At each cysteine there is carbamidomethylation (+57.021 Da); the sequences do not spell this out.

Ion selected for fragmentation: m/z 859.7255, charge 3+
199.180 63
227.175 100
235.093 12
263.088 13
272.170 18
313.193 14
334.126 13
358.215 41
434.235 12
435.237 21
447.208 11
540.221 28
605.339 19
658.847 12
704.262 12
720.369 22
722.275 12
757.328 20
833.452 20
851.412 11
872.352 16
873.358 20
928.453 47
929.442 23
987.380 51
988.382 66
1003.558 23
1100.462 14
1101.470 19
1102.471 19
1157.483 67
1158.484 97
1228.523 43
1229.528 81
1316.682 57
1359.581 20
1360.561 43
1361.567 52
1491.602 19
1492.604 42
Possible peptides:
1. TTCSSGGAPGPCQPSEGLLDAVYPR (good, 90%)
Modifications: only the fixed ones; Formula: C107H169N31O39S2; Mass error: -3.4 ppm; Intensity explained: 23%; Bond coverage: 9 of 24; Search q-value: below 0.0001; Observed mass: 2576.155 Da
Assigned peaks:
272.170 → y2
435.237 → y3
540.221 → internal-PGPCQ
605.339 → y5
658.847 → y12(2+)
704.262 → b8-H2O
720.369 → y6
722.275 → b8
833.452 → y7
851.412 → y15(2+)
928.453 → y17(2+)
1003.558 → y9
1316.682 → y12
Further peaks fit a co-eluting peptide: LLMMAGIDDCYTSAR/2 at m/z 858.89, with b2 227.175, b3 358.215, y4 434.235, y6 757.328, y7 872.352, y8 987.380, y9 1100.462, y10 1157.483, y11 1228.523

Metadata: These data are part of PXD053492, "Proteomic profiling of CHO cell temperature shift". The sample comes from Cricetulus griseus. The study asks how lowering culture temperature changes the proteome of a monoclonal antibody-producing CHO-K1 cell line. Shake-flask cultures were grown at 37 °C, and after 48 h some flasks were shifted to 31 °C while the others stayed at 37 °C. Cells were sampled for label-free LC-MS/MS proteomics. Experimental condition: strain: CHO-K1 (monoclonal antibody producing); material: cells; medium: SFM-II; treatment: temperature shift to 31 °C. The protein sample was treated with trypsin for digestion. Instrument and fragmentation method: Orbitrap Eclipse, HCD.